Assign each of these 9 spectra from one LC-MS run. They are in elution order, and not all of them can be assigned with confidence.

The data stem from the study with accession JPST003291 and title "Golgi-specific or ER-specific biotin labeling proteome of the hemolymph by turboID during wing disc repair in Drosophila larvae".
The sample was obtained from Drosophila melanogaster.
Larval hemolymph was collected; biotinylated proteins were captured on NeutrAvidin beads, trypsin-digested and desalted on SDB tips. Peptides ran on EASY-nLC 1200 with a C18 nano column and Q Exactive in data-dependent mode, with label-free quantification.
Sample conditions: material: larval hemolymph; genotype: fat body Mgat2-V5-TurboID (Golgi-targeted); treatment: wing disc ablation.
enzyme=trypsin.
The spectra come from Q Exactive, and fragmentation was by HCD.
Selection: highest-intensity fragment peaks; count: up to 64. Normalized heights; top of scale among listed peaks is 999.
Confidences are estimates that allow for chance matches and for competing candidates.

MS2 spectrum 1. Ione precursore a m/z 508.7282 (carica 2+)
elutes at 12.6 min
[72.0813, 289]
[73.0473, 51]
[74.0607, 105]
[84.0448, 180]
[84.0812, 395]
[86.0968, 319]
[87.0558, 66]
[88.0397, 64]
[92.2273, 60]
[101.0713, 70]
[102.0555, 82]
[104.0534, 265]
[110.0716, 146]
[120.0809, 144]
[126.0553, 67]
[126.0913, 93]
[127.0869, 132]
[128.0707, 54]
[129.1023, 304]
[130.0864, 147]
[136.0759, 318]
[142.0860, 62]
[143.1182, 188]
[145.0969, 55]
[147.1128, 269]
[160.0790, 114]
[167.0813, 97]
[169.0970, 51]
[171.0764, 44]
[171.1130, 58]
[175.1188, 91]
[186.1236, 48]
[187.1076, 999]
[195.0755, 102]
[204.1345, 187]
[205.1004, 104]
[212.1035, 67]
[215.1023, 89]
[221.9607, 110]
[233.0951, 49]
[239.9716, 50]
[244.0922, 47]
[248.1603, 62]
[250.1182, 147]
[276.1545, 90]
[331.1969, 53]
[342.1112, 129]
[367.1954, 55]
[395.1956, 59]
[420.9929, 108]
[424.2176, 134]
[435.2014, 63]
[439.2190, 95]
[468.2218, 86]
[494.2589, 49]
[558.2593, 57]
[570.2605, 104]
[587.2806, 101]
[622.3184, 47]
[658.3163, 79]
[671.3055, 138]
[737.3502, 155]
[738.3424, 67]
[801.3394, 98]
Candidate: [Delta:H(2)C(2)]-QGM[Oxidation]AYGYGK - 80%
Measured neutral mass: 1015.442 Da
Fragment annotation:
  187.11 y2-NH3
  84.08 immonium K-NH3
  136.08 immonium Y
  129.10 y1-H2O
  147.11 y1
  104.05 immonium M
  204.13 y2
  84.04 immonium Q-NH3
  130.09 y1-NH3
  424.22 y4
  127.09 a1
  342.11 b3-NH3
  570.26 y5-NH3
  195.08 b2-NH3
  587.28 y5
  658.32 y6
  101.07 immonium Q
  212.10 b2
  367.20 y3
  186.12 y2-H2O

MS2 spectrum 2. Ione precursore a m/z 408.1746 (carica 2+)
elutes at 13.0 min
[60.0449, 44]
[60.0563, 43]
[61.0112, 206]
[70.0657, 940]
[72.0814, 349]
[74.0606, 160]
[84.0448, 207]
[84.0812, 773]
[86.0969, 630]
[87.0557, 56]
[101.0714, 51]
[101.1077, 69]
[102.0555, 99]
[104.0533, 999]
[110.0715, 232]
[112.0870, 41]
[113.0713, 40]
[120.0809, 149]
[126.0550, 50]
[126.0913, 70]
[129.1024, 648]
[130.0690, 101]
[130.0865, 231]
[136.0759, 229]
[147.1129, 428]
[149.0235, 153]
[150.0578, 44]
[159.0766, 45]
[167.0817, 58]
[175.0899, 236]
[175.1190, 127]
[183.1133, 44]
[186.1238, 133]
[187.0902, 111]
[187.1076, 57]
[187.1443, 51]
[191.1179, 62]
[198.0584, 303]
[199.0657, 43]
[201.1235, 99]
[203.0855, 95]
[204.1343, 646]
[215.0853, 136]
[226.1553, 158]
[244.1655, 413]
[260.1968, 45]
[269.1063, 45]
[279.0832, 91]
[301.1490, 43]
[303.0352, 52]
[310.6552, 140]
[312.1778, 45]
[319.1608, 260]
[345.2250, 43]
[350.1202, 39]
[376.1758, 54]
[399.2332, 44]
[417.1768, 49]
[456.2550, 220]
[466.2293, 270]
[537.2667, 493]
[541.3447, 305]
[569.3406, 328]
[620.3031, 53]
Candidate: M[Oxidation]MAFDGK - 70% / MM[Oxidation]AFDGK - 25%
The fragments leave the site open.
Measured neutral mass: 814.335 Da
Fragment annotation (first sequence):
  104.05 immonium M
  84.08 immonium K-NH3
  129.10 y1-H2O
  204.13 y2
  537.27 y5
  147.11 y1
  466.23 y4
  319.16 y3
  130.09 y1-NH3
  120.08 immonium F
  215.09 b2-CH4SO
  186.12 y2-H2O
  279.08 b2
  101.11 immonium K
  187.11 y2-NH3
  376.18 prec-CH4SO 2+
  301.15 y3-H2O
  350.12 b3

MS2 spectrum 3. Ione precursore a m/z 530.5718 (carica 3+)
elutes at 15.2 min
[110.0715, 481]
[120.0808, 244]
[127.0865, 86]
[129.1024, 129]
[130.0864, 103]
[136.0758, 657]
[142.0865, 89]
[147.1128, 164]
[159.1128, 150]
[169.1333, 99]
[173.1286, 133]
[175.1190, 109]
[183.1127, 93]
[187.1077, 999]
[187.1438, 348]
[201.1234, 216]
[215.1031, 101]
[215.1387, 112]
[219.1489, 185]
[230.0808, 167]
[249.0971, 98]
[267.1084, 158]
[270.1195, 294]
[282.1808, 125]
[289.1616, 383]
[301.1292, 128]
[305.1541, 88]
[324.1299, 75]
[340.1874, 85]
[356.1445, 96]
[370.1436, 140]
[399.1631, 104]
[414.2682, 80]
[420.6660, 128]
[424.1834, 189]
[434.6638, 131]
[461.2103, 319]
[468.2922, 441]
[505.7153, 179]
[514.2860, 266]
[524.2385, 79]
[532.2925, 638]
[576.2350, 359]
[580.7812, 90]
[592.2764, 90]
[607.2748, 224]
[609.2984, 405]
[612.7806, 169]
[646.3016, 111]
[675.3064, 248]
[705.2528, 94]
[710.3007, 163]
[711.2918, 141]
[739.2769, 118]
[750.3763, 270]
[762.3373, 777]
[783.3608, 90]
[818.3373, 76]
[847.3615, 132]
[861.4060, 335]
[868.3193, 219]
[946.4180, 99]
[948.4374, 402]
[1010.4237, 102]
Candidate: YDEHGHEIPLEHN - 70%
Measured neutral mass: 1588.694 Da
Fragment annotation:
  136.08 immonium Y
  110.07 immonium H
  609.30 y5
  270.12 y2
  868.32 b7
  370.14 b6 2+
  434.66 b7 2+
  739.28 b6
  399.16 y3
  592.28 y5-NH3
  305.15 y5 2+
  340.19 internal EIP
  324.13 internal EHG

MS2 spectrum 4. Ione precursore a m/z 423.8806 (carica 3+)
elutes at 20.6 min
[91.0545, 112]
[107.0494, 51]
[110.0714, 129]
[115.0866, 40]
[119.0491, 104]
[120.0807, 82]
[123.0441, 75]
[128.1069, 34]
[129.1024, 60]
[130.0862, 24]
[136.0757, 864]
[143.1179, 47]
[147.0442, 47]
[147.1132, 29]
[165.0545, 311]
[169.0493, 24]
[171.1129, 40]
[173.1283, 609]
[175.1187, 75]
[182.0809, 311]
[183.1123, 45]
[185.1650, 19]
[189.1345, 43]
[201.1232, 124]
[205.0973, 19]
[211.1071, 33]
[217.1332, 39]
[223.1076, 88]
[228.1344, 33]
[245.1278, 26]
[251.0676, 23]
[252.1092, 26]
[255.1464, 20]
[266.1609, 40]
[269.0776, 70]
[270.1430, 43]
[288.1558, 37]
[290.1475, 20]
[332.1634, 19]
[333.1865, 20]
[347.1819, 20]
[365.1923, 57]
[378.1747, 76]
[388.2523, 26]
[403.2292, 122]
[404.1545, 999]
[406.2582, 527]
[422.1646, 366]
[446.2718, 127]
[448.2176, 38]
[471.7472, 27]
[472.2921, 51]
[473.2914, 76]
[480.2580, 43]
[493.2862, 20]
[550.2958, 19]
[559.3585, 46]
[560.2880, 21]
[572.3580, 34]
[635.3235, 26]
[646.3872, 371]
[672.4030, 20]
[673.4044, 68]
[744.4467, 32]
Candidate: LNHKPFSYTY - 55%
Measured neutral mass: 1268.620 Da
Fragment annotation:
  136.08 immonium Y
  182.08 y1
  110.07 immonium H
  120.08 immonium F
  365.19 b3
  228.13 b2
  211.11 b2-NH3
  493.29 b4
  347.18 b3-H2O
  332.16 internal PFS

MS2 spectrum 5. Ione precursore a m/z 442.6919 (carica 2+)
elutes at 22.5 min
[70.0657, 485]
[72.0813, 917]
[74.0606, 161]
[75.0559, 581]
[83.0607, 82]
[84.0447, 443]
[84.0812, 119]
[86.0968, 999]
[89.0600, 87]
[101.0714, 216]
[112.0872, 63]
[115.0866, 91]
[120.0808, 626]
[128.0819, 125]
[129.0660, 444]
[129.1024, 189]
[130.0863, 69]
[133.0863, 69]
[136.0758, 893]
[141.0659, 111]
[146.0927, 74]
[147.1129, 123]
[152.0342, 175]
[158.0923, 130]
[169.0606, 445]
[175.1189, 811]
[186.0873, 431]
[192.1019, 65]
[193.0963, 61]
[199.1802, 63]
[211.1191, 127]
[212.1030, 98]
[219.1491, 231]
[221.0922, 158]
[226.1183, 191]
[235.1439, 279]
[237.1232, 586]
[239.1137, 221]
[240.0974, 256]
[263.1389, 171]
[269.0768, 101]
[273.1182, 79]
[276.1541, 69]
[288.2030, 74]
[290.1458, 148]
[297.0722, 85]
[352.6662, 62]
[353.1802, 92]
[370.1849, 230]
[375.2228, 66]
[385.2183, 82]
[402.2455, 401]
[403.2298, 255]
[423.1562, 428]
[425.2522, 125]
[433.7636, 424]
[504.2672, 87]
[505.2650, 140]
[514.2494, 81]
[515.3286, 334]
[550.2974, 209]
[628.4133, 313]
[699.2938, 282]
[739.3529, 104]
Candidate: GQC[+45.9877]FIDR - 90%
Source protein: Avidin (AVD, P02701); Measured neutral mass: 883.369 Da
Fragment annotation:
  86.10 immonium L/I
  175.12 y1
  120.08 immonium F
  169.06 b2-NH3
  84.04 immonium Q-NH3
  186.09 b2
  699.29 y5
  403.23 y3
  101.07 immonium Q
  550.30 y4
  290.15 y2
  158.09 a2
  385.22 y3-H2O
  273.12 y2-NH3
  112.09 immonium R-NH3

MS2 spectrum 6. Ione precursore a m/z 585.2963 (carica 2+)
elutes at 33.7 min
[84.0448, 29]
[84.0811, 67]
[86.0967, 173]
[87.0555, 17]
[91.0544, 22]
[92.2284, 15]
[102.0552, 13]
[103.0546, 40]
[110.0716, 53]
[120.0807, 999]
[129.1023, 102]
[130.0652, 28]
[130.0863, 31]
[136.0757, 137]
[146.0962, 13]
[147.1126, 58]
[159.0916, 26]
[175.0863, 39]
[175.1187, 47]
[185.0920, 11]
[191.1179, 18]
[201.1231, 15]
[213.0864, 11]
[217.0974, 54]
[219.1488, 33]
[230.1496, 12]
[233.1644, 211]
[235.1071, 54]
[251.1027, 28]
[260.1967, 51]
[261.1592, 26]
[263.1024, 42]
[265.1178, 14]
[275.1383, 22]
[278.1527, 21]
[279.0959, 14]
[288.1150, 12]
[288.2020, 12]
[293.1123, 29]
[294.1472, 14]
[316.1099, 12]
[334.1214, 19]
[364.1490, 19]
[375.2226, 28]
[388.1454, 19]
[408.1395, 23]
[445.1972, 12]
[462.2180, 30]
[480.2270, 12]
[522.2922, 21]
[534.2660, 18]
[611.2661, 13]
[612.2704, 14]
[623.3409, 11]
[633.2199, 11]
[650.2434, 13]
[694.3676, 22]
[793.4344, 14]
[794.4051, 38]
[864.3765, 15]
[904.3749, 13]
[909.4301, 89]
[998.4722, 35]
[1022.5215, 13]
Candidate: FLDGNTFDLK - 98%
Modified residues: none; Formula: C54H80N12O17; Source protein: Larval serum protein 1 beta chain (Lsp1beta, P11996); Measured neutral mass: 1168.578 Da
Fragment annotation:
  120.08 immonium F
  233.16 a2
  86.10 immonium L/I
  129.10 y1-H2O
  909.43 y8
  84.08 immonium K-NH3
  147.11 y1
  235.11 internal FD-CO
  260.20 y2
  263.10 internal FD
  794.41 y7
  130.09 y1-NH3
  375.22 y3
  261.16 b2
  522.29 y4
  388.15 internal DGNT
  364.15 internal TFD
  87.06 immonium N
  1022.52 y9
  623.34 y5

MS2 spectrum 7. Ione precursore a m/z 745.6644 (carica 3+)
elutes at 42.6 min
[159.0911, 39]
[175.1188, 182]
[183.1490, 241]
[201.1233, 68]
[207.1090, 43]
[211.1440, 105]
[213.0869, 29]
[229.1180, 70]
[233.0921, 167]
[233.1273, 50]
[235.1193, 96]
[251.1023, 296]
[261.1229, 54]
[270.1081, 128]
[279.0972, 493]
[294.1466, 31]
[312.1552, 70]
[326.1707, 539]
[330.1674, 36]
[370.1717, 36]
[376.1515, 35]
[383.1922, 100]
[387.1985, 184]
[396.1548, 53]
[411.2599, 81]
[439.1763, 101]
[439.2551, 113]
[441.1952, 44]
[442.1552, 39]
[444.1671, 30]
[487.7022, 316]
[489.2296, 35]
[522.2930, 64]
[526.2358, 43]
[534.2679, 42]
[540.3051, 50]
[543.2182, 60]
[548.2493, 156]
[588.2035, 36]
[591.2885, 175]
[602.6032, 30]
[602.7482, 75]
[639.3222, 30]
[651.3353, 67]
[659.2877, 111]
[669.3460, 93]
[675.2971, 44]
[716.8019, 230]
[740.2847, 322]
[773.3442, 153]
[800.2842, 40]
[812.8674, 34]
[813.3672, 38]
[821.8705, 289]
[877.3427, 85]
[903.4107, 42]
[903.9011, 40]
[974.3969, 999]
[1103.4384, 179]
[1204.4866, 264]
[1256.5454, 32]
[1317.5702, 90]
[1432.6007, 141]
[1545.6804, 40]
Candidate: [Delta:H(2)C(2)]-ENIYEYNQESNWLTMM[Oxidation]K - 30% / [Delta:H(2)C(2)]-ENIYEYNQESNWLTM[Oxidation]MK - 5%
The fragments leave the site open.
Measured neutral mass: 2233.971 Da
Fragment annotation (first sequence):
  270.11 b2
  383.19 b3
  675.30 b5
  526.24 y4
  159.09 immonium W
  294.15 y2
  639.32 y5

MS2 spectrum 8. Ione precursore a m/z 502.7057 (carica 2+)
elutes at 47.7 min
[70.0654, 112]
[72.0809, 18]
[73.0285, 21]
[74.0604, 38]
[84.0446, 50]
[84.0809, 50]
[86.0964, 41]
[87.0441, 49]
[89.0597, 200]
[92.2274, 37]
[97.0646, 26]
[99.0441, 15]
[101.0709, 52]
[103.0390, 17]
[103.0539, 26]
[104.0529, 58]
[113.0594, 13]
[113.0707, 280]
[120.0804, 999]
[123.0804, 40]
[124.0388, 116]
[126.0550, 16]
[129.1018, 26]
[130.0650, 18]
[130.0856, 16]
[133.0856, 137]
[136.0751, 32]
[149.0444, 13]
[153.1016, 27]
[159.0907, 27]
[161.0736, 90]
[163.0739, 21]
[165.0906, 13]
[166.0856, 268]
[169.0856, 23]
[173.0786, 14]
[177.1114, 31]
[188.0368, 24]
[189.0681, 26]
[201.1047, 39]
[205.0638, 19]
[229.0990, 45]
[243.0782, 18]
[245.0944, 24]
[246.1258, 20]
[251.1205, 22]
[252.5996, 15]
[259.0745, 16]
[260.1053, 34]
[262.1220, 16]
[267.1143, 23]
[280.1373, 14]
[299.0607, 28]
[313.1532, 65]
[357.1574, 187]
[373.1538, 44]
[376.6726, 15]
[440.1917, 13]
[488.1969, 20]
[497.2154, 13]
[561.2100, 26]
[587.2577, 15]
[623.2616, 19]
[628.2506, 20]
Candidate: no peptide assigned
Measured neutral mass: 1003.397 Da

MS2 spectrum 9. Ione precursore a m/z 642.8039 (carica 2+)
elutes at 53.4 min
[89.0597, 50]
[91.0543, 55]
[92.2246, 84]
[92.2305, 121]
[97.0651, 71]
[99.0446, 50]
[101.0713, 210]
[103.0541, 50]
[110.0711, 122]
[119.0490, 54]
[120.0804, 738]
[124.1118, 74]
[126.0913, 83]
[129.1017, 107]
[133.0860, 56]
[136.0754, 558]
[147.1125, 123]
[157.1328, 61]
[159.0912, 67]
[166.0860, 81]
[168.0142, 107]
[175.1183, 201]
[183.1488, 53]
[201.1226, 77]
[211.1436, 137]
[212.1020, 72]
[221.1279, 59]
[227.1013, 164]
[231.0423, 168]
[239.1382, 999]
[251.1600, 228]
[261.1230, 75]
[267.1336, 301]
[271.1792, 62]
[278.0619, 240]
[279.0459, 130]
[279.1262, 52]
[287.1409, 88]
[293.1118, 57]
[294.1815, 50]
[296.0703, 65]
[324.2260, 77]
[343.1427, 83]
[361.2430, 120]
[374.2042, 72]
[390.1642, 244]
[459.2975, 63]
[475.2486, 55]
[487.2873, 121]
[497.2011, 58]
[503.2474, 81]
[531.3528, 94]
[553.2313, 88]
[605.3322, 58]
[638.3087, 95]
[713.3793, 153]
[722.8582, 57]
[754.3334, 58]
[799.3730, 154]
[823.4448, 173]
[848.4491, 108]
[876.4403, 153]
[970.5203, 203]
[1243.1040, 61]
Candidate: YPILPEYLQC[+45.9877] - 90%
Source protein: Ovalbumin (SERPINB14, P01012); Measured neutral mass: 1283.593 Da
Fragment annotation:
  136.08 immonium Y
  278.06 y2-H2O
  101.07 immonium Q
  876.44 b7
  713.38 b6
  279.05 y2-NH3
  487.29 b4
  848.45 a7
  168.01 y1
  261.12 b2
  374.20 b3
  296.07 y2